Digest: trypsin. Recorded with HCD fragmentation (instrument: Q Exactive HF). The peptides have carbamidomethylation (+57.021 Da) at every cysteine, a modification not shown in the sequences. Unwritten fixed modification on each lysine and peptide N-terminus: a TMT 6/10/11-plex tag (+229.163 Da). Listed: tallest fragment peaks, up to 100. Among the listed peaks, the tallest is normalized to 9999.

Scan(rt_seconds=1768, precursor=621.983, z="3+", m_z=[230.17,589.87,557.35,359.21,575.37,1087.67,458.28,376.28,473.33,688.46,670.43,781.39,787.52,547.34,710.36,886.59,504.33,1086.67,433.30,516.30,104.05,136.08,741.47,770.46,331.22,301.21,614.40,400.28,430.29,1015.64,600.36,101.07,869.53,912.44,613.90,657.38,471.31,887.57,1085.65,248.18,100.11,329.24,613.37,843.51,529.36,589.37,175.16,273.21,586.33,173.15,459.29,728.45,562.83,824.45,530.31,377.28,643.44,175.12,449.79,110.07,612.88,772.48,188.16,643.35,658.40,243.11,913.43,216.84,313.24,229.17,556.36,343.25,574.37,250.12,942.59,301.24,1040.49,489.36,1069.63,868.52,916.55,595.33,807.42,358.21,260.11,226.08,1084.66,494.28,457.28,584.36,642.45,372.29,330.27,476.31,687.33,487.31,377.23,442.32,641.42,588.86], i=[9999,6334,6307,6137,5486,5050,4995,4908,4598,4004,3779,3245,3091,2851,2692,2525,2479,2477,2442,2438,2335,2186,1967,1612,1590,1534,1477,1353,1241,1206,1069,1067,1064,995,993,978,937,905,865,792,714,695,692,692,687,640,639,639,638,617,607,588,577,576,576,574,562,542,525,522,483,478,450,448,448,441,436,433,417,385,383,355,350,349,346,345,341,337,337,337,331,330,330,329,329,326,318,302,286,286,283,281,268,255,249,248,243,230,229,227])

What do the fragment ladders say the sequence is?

Converting the precursor at m/z 621.983 (3+) to neutral mass gives 1862.927 Da.

Start at 19.018 (water plus a proton) and follow the y series from the C-terminus:
y1 376.28: +357.26 = K(+229.16)
y2 433.30: +57.02 = G
y3 547.34: +114.04 = N
y5 824.45: +277.11 = maybe N + Y; order not shown
Subtract the last y ion from the whole peptide (MH+): 1039.48 = residues left unassigned

The b series goes from the N-terminus, and its starting value is a proton (1.007):
b1 331.22: +330.21 = T with the terminal +229.16
b2 494.28: +163.06 = Y
b3 595.33: +101.05 = T
b4 710.36: +115.03 = D
b5 781.39: +71.03 = A
b6 912.44: +131.05 = M
b7 1040.49: +128.05 = Q

Combined: TYTDAMQ[277.11 Da]NGK. These steps give only the mass of each gap.

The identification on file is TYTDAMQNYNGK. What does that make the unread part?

Gap 277.11 -> NY (277.106)
Total: 1862.924 Da calculated, 1862.927 Da from the precursor.

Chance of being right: 99%
Peak identities: 376.28 -> y(1) | 433.30 -> y(2) | 547.34 -> y(3) | 824.45 -> y(5) | 331.22 -> b(1) | 494.28 -> b(2) | 595.33 -> b(3) | 710.36 -> b(4) | 781.39 -> b(5) | 912.44 -> b(6) | 1040.49 -> b(7) | 530.31 -> y(3)-NH3 | 807.42 -> y(5)-NH3 | 101.07 -> imm. Q | 104.05 -> imm. M | 136.08 -> imm. Y | 230.17 -> cleaved tag